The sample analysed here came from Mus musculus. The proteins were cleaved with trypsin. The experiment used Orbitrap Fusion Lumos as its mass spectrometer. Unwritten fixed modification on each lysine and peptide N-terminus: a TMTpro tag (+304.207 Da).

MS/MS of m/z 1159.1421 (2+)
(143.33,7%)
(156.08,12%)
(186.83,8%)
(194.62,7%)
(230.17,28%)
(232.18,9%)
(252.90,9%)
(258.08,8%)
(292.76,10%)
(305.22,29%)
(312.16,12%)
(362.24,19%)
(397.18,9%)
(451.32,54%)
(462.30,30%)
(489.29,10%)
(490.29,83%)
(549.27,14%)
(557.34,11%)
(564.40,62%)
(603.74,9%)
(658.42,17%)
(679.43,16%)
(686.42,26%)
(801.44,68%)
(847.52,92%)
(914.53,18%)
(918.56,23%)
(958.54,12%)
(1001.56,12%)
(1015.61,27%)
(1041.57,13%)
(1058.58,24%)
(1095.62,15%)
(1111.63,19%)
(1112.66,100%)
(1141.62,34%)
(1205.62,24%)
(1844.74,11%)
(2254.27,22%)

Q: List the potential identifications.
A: GQPVDLSGM(ox)PPAPADLK
Match confidence: high

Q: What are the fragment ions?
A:
| m/z | ion |
|---|---|
| 451.32 | y1 |
| 564.40 | y2 |
| 679.43 | y3 |
| 847.52 | y5 |
| 918.56 | y6 |
| 1015.61 | y7 |
| 1112.66 | y8 |
| 362.24 | b1 |
| 490.29 | b2 |
| 686.42 | b4 |
| 801.44 | b5 |
| 914.53 | b6 |
| 1001.56 | b7 |
| 1058.58 | b8 |
| 1205.62 | b9 |
| 1141.62 | b9-CH4SO |
| 462.30 | a2 |
| 658.42 | a4 |
| 312.16 | PVD internal |
| 549.27 | PPAPAD internal |
| 305.22 | whole tag |